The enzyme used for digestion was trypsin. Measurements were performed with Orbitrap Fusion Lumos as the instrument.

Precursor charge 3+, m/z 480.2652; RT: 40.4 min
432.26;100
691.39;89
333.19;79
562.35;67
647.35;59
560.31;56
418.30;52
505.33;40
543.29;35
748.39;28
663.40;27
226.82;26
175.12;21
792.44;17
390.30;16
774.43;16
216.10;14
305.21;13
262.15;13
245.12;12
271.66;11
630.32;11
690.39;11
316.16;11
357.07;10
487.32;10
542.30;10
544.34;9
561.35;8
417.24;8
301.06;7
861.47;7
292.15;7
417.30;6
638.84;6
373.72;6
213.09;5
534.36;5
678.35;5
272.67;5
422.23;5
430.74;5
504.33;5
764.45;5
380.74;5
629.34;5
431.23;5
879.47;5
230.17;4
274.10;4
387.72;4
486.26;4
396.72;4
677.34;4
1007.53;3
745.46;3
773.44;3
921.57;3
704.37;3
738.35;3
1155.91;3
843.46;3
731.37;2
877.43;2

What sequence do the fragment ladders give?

The precursor ion (m/z 480.2652, charge 3+) has a neutral mass of 1437.774 Da.

Beginning at water plus a proton (19.018), read the y ions from the C-terminus:
y1 175.12: +156.10 = R
y2 262.15: +87.03 = S
y3 333.19: +71.04 = A
y4 432.26: +99.07 = V
y5 560.31: +128.05 = Q
y6 647.35: +87.04 = S
y7 748.39: +101.04 = T
From: last y ion; to: whole peptide (MH+); difference: 690.39 = a stretch that the mass alone does not identify

b ions: N-terminus first, starting mass one proton (1.007):
b1 418.30: +417.29 = L/I with the terminal +304.21
b2 505.33: +87.03 = S
b3 562.35: +57.02 = G
b4 691.39: +129.04 = E
b5 792.44: +101.05 = T
b6 879.47: +87.03 = S
b7 1007.53: +128.06 = Q

[TMTpro]-LSGETSQVASR is the matched peptide, and its calculated mass is 1437.775 Da. Telling L from I takes more than these masses.

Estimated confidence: high
Peaks accounted for: 175.12 -> y1 | 216.10 -> int SQ | 245.12 -> y2-NH3 | 262.15 -> y2 | 271.66 -> y5-H2O++ | 274.10 -> int SGE | 305.21 -> intact tag | 316.16 -> y3-NH3 | 333.19 -> y3 | 390.30 -> a1 | 418.30 -> b1 | 432.26 -> y4 | 487.32 -> b2-H2O | 505.33 -> b2 | 534.36 -> a3 | 542.30 -> y5-H2O | 543.29 -> y5-NH3 | 544.34 -> b3-H2O | 560.31 -> y5 | 562.35 -> b3 | 629.34 -> y6-H2O | 630.32 -> y6-NH3 | 647.35 -> y6 | 663.40 -> a4 | 691.39 -> b4 | 731.37 -> y7-NH3 | 748.39 -> y7 | 764.45 -> a5 | 774.43 -> b5-H2O | 792.44 -> b5 | 861.47 -> b6-H2O | 879.47 -> b6 | 1007.53 -> b7